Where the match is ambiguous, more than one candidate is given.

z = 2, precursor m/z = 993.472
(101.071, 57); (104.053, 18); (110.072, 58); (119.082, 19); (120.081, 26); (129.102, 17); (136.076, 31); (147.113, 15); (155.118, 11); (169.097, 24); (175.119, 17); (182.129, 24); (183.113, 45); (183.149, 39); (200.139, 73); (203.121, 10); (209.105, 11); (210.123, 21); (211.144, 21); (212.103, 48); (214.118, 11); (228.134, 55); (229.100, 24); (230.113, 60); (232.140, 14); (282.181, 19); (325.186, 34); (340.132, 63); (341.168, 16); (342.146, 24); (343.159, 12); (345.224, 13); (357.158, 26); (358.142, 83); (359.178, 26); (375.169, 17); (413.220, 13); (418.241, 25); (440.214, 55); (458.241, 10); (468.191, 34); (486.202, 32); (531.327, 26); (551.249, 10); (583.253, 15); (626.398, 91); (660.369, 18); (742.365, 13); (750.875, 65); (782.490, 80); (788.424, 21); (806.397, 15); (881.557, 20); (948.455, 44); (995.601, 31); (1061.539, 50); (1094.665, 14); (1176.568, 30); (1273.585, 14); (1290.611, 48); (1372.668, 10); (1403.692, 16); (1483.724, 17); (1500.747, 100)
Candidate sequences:
* C(pyrocam)LTQPLNDLC(cam)QELRDK: moderate
Interpreted peaks: y1 (147.113), y3 (418.241), y4 (531.327), y5 (660.369), y6 (788.424), y7 (948.455), y8 (1061.539), y9 (1176.568), y10 (1290.611), y11 (1403.692), y12 (1500.747), y12 2+ (750.875), b3 (358.142), b4 (486.202), b5 (583.253), y1-H2O (129.102), y10-NH3 (1273.585), y12-NH3 (1483.724), y12-NH3 2+ (742.365), y13-NH3 2+ (806.397), b3-H2O (340.132), b4-H2O (468.191), a2 (229.100), internal PLN (325.186), internal LND (343.159), internal PLND (440.214), Q immonium (101.071)

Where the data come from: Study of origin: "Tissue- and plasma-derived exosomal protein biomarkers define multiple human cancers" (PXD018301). Species in the dataset: Homo sapiens and Mus musculus. Recorded for this sample: strain: Pan02 (pancreatic cancer cell line); material: exosomes from cell culture supernatant; extract: sequential ultracentrifugation, tryptic digest. The proteins underwent trypsin digestion. Fragmentation was carried out by HCD.